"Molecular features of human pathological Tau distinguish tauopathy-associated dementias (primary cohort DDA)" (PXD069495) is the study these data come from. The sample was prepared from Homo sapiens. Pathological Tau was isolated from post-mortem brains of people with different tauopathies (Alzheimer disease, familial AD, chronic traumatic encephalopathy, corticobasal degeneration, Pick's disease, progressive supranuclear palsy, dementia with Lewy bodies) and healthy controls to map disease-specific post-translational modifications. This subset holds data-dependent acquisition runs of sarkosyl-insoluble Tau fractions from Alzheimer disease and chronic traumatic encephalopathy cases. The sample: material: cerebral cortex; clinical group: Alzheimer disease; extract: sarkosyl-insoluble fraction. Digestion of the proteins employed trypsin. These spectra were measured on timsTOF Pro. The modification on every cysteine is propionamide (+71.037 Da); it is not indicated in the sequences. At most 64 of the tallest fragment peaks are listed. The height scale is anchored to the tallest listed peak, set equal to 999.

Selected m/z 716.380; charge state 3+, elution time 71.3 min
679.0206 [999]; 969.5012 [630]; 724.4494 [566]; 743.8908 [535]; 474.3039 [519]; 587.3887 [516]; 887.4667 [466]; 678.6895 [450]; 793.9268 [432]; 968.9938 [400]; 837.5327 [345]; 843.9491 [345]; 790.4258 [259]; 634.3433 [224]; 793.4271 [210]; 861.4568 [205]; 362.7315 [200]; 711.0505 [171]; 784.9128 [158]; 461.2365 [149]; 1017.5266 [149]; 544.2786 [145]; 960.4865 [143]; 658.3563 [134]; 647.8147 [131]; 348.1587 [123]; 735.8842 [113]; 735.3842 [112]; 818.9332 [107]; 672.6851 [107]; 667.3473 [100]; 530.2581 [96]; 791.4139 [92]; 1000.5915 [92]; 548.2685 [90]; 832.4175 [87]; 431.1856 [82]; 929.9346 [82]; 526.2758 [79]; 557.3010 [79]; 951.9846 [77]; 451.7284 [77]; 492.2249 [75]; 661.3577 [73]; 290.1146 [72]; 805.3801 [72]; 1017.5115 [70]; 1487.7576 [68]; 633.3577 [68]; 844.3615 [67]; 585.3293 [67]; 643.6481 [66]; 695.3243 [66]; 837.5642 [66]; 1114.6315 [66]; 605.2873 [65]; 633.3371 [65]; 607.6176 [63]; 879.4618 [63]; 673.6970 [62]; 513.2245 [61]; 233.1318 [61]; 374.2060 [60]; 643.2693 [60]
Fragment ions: 474.30 y4, 587.39 y5, 724.45 y6, 362.73 y6++, 837.53 y7, 1000.59 y8, 1114.63 y9, 658.36 y11++, 743.89 y13++, 793.43 y14++, 843.95 y15++, 887.47 y16++, 968.99 y17++, 1017.53 y18++, 678.69 y18+++, 374.21 b3, 461.24 b4, 661.36 b6, 832.42 b8, 735.38 y13-NH3++, 784.91 y14-NH3++, 960.49 y17-NH3++, 544.28 b5-H2O, 633.36 a6, 548.27 int PYSTV, 679.02 y18+++ isotope, 735.88 y13-NH3++ isotope, 969.50 y17++ isotope
Ranked matches:
* LPYSTVGNSNNYLHLSVLR: 99%
Modifications: none; Chemical formula: C96H151N27O29; Calculated mass: 2146.1171 Da; Cleavages seen: 13 of 18; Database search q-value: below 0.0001; Protein: Complement C3 (C3, P01024); Position in protein: 444-462; Taxon: Homo sapiens; Measured neutral mass: 2146.118 Da; Cleavage: one end was not made by the enzyme; Stretches of unproven order: G7-N8, S9-N10, S16-R19